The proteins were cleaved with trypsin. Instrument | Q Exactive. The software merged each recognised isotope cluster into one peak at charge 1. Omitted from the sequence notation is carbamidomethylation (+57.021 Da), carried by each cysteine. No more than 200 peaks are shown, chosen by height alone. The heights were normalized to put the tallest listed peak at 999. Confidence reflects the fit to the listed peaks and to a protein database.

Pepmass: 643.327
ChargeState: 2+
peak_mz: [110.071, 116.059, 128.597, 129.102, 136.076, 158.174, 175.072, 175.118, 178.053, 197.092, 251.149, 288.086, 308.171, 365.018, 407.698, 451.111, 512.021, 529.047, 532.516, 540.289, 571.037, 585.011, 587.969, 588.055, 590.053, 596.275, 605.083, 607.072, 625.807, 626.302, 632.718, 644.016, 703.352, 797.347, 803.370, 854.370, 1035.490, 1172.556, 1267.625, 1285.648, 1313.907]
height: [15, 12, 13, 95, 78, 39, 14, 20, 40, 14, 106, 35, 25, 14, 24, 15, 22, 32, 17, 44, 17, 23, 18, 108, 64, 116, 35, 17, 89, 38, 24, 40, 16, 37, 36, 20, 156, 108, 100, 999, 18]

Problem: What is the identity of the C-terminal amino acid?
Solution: Arginine (R)

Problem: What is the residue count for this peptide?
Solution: Number of residues: 11.

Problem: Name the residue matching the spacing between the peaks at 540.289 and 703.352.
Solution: Measured gap 163.063 versus residue mass 163.063: a match to tyrosine (Y).

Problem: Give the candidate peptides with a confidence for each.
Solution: LHGFQYPPGNR
ID confidence: confident, 99%

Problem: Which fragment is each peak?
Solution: y_1 175.12; y_5 540.29; y_6 703.35; y_9 1035.49; y_10 1172.56; b_2 251.15; b_3 308.17; y_7-NH3++ 407.70; parent 1285.65; Imm-H 110.07; Imm-Y 136.08

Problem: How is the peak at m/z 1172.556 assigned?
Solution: The signal at m/z 1172.556 is annotated y_10: the last 10 residues (HGFQYPPGNR), charge 1+.